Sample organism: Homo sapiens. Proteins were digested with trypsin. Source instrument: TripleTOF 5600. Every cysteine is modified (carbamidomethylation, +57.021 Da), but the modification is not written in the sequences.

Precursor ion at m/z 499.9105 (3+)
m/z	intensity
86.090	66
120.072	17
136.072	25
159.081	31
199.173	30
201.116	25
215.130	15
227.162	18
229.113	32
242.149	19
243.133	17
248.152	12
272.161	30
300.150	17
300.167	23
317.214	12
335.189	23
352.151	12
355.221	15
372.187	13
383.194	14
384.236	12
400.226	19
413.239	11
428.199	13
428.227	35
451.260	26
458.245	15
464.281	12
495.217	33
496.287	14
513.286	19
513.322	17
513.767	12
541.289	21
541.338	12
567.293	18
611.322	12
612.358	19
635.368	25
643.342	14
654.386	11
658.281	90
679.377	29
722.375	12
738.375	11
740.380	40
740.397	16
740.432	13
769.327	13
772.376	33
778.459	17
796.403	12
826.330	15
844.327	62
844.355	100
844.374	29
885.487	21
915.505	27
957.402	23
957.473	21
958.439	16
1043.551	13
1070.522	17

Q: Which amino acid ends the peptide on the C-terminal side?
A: K (lysine).

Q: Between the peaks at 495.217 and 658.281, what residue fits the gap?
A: The spacing of 163.064 matches tyrosine (Y), whose residue mass is 163.063.

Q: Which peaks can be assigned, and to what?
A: 136.072 [Imm-Y] | 242.149 [b_3] | 335.189 [y_3] | 413.239 [int(ILGE)] | 428.227 [b_4] | 495.217 [y_4] | 654.386 [b_6] | 658.281 [y_5] | 769.327 [y_6-H2O] | 826.330 [y_7-H2O] | 844.355 [y_7] | 1070.522 [y_9]

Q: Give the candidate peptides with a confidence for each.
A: GALWILGEYCSTK (99%)

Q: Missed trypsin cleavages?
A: No, none.

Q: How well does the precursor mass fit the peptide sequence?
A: The m/z calculates to 499.9184, so the error is -15.8 ppm.